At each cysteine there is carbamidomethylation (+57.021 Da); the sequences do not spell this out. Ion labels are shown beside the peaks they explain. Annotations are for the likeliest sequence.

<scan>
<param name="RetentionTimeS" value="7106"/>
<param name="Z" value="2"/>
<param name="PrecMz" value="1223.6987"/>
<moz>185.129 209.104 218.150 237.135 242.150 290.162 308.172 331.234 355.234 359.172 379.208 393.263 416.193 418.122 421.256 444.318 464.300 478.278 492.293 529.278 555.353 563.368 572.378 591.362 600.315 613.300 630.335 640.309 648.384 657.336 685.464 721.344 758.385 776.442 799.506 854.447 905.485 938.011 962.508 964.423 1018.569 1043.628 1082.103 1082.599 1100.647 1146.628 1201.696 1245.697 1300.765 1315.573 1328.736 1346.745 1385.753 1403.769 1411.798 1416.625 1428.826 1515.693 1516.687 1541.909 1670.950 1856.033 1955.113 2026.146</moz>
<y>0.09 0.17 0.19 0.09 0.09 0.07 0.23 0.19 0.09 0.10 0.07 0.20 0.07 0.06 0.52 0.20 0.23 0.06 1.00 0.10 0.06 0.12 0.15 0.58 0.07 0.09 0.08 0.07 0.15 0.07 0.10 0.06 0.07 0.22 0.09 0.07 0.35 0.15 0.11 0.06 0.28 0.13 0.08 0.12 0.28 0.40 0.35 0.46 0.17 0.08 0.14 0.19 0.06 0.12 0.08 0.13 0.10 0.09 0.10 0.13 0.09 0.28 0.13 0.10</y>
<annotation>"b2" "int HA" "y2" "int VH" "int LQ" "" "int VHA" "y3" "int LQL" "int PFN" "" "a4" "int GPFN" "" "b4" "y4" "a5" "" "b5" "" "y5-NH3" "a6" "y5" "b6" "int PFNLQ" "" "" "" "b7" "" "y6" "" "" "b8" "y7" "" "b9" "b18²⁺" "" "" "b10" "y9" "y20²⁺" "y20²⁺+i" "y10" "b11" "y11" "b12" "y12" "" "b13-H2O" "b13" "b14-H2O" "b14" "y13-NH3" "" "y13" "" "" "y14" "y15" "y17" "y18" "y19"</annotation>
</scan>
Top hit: AIVHAVGQELQVTGPFNLQLIAK - confident, 99%
PTMs: none | Chemical formula: C112H184N30O31 | Monoisotopic mass: 2445.3744 Da | Explained intensity: 86% | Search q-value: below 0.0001 | Organism: Mus musculus | Neutral mass: 2445.383 Da | Stretches of unproven order: A1-I2, P15-F16, A22-K23

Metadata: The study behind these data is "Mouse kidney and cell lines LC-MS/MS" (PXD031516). Source organism: Mus musculus. Experimental condition: genotype: wild type. The proteins were cleaved with trypsin. Ion dissociation was performed by HCD.